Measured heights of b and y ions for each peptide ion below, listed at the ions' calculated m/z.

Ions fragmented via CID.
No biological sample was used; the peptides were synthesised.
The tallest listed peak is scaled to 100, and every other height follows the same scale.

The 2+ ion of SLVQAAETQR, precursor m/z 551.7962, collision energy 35
175.119;4.5 = y1
201.123;19.8 = b2
300.192;27.3 = b3
303.178;11.4 = y2
338.175;0.1 = y6^2
402.204;16.7 = y7^2
404.225;35.9 = y3
428.250;15.2 = b4
451.738;100.0 = y8^2
499.287;45.1 = b5
508.280;3.2 = y9^2
533.268;51.9 = y4
570.325;21.5 = b6
604.305;72.8 = y5
675.342;71.4 = y6
699.367;23.3 = b7
800.415;9.7 = b8
803.401;76.7 = y7
902.469;23.2 = y8
928.473;11.8 = b9

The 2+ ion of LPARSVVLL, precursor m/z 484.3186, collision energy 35
211.144;1.4 = b2
245.186;31.0 = y2
282.181;0.5 = b3
312.695;0.5 = b6^2
344.254;3.8 = y3
362.229;39.4 = b7^2
418.771;100.0 = b8^2
427.777;24.8 = y8^2
438.282;4.4 = b4
443.323;0.5 = y4
525.314;1.1 = b5
530.355;0.6 = y5
624.383;13.7 = b6
686.456;1.1 = y6
723.451;88.8 = b7
757.493;5.0 = y7
836.535;32.7 = b8
854.546;3.8 = y8

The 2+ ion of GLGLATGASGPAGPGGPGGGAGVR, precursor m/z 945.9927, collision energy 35
274.187;0.5 = y2
331.209;5.8 = y3
341.218;1.8 = b4
402.246;3.2 = y4
412.255;2.9 = b5
459.267;6.5 = y5
505.262;0.9 = y13^2
513.303;4.3 = b6
516.289;5.2 = y6
553.789;2.3 = y14^2
570.325;1.7 = b7
573.310;3.3 = y7
582.299;2.9 = y15^2
625.815;3.4 = y16^2
641.362;7.4 = b8
661.334;2.0 = y17^2
670.363;30.8 = y8
689.845;4.5 = y18^2
727.385;21.5 = y9
728.394;13.1 = b9
740.369;23.7 = y19^2
775.887;18.0 = y20^2
784.406;9.4 = y10
785.415;12.7 = b10
832.429;3.6 = y21^2
860.940;20.5 = y22^2
881.459;71.9 = y11
882.468;17.5 = b11
917.482;11.3 = y23^2
938.480;59.7 = y12
953.505;2.1 = b12
1009.517;5.5 = y13
1010.527;17.9 = b13
1106.570;89.7 = y14
1107.579;17.2 = b14
1163.592;100.0 = y15
1164.601;26.4 = b15
1221.622;13.7 = b16
1250.624;93.6 = y16
1318.675;0.8 = b17
1321.661;21.6 = y17
1375.696;3.5 = b18
1378.682;48.3 = y18
1432.718;3.7 = b19
1479.730;23.8 = y19
1489.739;2.9 = b20
1550.767;11.2 = y20
1560.776;8.3 = b21
1617.798;2.2 = b22
1716.866;11.4 = b23
1720.873;0.1 = y22

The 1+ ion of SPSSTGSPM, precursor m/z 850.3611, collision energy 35
247.111;9.0 = y2
272.124;0.9 = b3
334.143;3.7 = y3
359.156;1.9 = b4
391.165;17.7 = y4
460.204;9.7 = b5
492.212;5.9 = y5
517.225;18.1 = b6
579.244;13.1 = y6
604.257;100.0 = b7
666.276;7.9 = y7
701.310;4.9 = b8
763.329;3.1 = y8

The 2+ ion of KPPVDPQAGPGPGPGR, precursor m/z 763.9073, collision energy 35
226.155;2.4 = b2
232.140;0.1 = y2
323.208;1.1 = b3
329.193;0.5 = y3
347.685;0.2 = y8^2
383.204;0.4 = y9^2
386.215;0.3 = y4
417.229;0.2 = b8^2
422.276;2.9 = b4
447.233;0.4 = y10^2
483.267;2.0 = y5
494.267;0.8 = b10^2
495.759;1.9 = y11^2
537.303;57.2 = b5
540.289;0.7 = y6
553.273;0.8 = y12^2
571.304;0.2 = b12^2
634.356;1.0 = b6
637.342;2.9 = y7
648.341;0.7 = b14^2
651.333;13.5 = y14^2
694.363;4.2 = y8
699.860;90.7 = y15^2
833.452;1.7 = b8
890.473;1.5 = b9
893.459;0.8 = y10
987.526;0.1 = b10
990.512;100.0 = y11
1044.547;0.9 = b11
1105.538;4.1 = y12
1141.600;0.4 = b12
1198.621;0.6 = b13
1204.607;3.4 = y13
1295.674;0.1 = b14
1301.660;13.0 = y14
1352.696;0.3 = b15
1398.712;0.8 = y15

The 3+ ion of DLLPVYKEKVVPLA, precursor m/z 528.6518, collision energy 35
203.139;1.1 = y2
229.118;19.8 = b2
300.192;4.0 = y3
342.202;11.0 = b3
378.237;0.2 = y7^2
399.260;1.4 = y4
415.245;3.4 = b7^2
439.255;2.5 = b4
442.284;0.9 = y8^2
479.766;0.8 = b8^2
498.329;0.7 = y5
523.816;0.1 = y9^2
538.324;0.9 = b5
543.813;0.3 = b9^2
573.350;0.6 = y10^2
593.348;2.2 = b10^2
621.876;40.1 = y11^2
626.424;0.4 = y6
642.882;5.4 = b11^2
678.419;100.0 = y12^2
691.408;6.1 = b12^2
701.387;1.1 = b6
734.961;0.9 = y13^2
747.950;49.1 = b13^2
755.466;0.7 = y7
829.482;0.6 = b7
883.561;0.1 = y8
958.524;0.8 = b8
1046.625;0.1 = y9
1086.619;0.1 = b9
1145.693;0.1 = y10
1242.746;0.1 = y11
1284.756;0.1 = b11

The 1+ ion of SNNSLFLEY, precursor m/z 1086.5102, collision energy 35
311.124;0.5 = y2
316.125;0.5 = b3
403.157;0.7 = b4
424.208;1.0 = y3
516.241;8.1 = b5
571.276;13.7 = y4
663.310;21.0 = b6
684.360;5.2 = y5
771.392;3.6 = y6
776.394;36.4 = b7
885.435;5.6 = y7
905.436;100.0 = b8
999.478;0.2 = y8

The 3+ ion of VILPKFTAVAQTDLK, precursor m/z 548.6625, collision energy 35
213.160;18.8 = b2
260.197;5.4 = y2
302.669;1.1 = y5^2
326.244;11.8 = b3
338.187;6.6 = y6^2
349.734;0.1 = b6^2
375.224;2.0 = y3
387.721;8.5 = y7^2
400.257;0.9 = b7^2
423.240;2.2 = y8^2
423.297;2.2 = b4
435.776;7.2 = b8^2
473.764;0.5 = y9^2
476.271;9.9 = y4
485.310;14.5 = b9^2
520.829;12.6 = b10^2
551.392;0.1 = b5
584.858;4.4 = b11^2
604.330;20.3 = y5
611.346;2.3 = y11^2
635.382;1.7 = b12^2
659.872;36.7 = y12^2
675.367;32.9 = y6
692.895;5.9 = b13^2
698.460;1.0 = b6
716.414;100.0 = y13^2
749.437;4.6 = b14^2
772.956;7.8 = y14^2
774.436;8.5 = y7
799.508;2.2 = b7
845.473;1.7 = y8
870.545;17.3 = b8
946.520;0.2 = y9
969.613;6.1 = b9
1040.650;1.1 = b10
1093.589;0.3 = y10
1168.709;0.1 = b11
1221.684;0.1 = y11

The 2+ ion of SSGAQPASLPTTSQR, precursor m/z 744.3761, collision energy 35
232.093;1.1 = b3
303.130;6.0 = b4
303.178;6.0 = y2
390.210;2.7 = y3
431.188;17.1 = b5
445.241;0.2 = y8^2
480.759;0.6 = y9^2
491.257;2.7 = y4
528.241;1.2 = b6
529.285;5.8 = y10^2
592.305;1.2 = y5
593.315;4.5 = y11^2
599.278;6.3 = b7
628.833;0.7 = y12^2
657.344;4.1 = y13^2
686.310;5.6 = b8
689.358;59.3 = y6
799.394;21.8 = b9
802.442;13.4 = y7
889.474;12.7 = y8
896.447;0.5 = b10
960.511;3.5 = y9
997.495;1.1 = b11
1057.564;100.0 = y10
1098.543;1.7 = b12
1185.575;3.3 = b13
1185.622;3.3 = y11
1256.659;0.1 = y12
1313.633;1.1 = b14
1313.681;1.1 = y13

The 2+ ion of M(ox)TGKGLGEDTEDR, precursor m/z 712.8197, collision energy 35
249.090;10.8 = b2
290.146;13.5 = y2
306.112;2.1 = b3
411.167;0.4 = y7^2
419.188;1.4 = y3
434.207;5.6 = b4
453.205;0.3 = b9^2
467.709;1.6 = y8^2
491.228;2.9 = b5
496.220;0.6 = y9^2
520.236;43.9 = y4
560.267;11.9 = y10^2
568.250;1.1 = b11^2
588.778;29.1 = y11^2
604.312;11.9 = b6
625.764;1.3 = b12^2
635.263;17.1 = y5
639.302;9.7 = y12^2
661.334;1.3 = b7
764.306;6.7 = y6
790.376;6.3 = b8
821.327;54.4 = y7
905.403;30.2 = b9
934.411;20.1 = y8
991.433;100.0 = y9
1006.451;1.1 = b10
1119.528;5.6 = y10
1135.494;9.2 = b11
1176.549;10.5 = y11
1250.521;15.4 = b12
1277.597;2.7 = y12

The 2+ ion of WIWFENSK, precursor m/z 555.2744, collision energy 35
234.145;0.6 = y2
239.119;0.1 = y4^2
300.171;20.5 = b2
348.188;2.1 = y3
405.693;1.2 = y6^2
462.235;0.2 = y7^2
477.230;4.2 = y4
486.250;6.2 = b3
624.299;16.8 = y5
633.318;1.2 = b4
762.361;1.1 = b5
810.378;100.0 = y6
876.404;0.4 = b6
923.462;2.1 = y7
963.436;1.0 = b7

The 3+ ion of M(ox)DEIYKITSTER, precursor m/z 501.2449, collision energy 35
152.584;0.1 = y2^2
175.119;3.8 = y1
203.108;0.9 = y3^2
246.624;4.7 = y4^2
263.070;19.8 = b2
297.148;8.6 = y5^2
304.162;4.8 = y2
353.690;7.4 = y6^2
392.112;24.1 = b3
398.681;4.3 = b6^2
405.209;26.4 = y3
417.738;25.8 = y7^2
455.223;14.3 = b7^2
492.241;100.0 = y4
505.196;3.6 = b4
549.263;2.3 = b9^2
555.811;65.8 = y9^2
593.289;89.4 = y5
599.787;0.5 = b10^2
620.333;57.5 = y10^2
664.308;0.9 = b11^2
668.260;20.4 = b5
677.846;45.0 = y11^2
706.373;35.8 = y6
796.355;19.1 = b6
834.468;1.5 = y7
909.439;9.5 = b7
997.531;0.5 = y8
1010.486;1.2 = b8

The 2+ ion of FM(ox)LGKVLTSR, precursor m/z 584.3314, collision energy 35
175.119;1.1 = y1
262.151;2.1 = y2
288.179;0.7 = y5^2
295.111;15.4 = b2
297.159;0.5 = b5^2
352.227;0.9 = y6^2
363.199;5.9 = y3
403.236;0.8 = b7^2
408.195;5.7 = b3
437.279;10.4 = y8^2
453.760;1.5 = b8^2
465.217;3.0 = b4
476.283;15.1 = y4
497.276;2.8 = b9^2
510.797;13.5 = y9^2
575.351;100.0 = y5
593.312;1.4 = b5
692.380;6.6 = b6
703.446;8.4 = y6
760.468;33.4 = y7
805.464;2.6 = b7
873.552;45.0 = y8
906.512;1.9 = b8
993.544;2.0 = b9
1020.587;2.9 = y9

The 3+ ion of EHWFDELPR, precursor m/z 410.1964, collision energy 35
134.058;0.1 = b2^2
136.589;5.4 = y2^2
175.119;9.7 = y1
193.132;6.5 = y3^2
227.098;11.3 = b3^2
257.653;3.0 = y4^2
267.109;6.3 = b2
272.172;100.0 = y2
300.632;3.7 = b4^2
315.166;8.6 = y5^2
358.145;32.0 = b5^2
385.256;41.6 = y3
388.701;19.3 = y6^2
422.667;14.6 = b6^2
453.188;2.4 = b3
479.209;46.2 = b7^2
481.740;2.9 = y7^2
514.298;24.3 = y4
527.735;9.4 = b8^2
550.270;5.0 = y8^2
600.257;5.9 = b4
629.325;4.3 = y5
715.283;9.9 = b5
844.326;12.3 = b6
957.410;0.6 = b7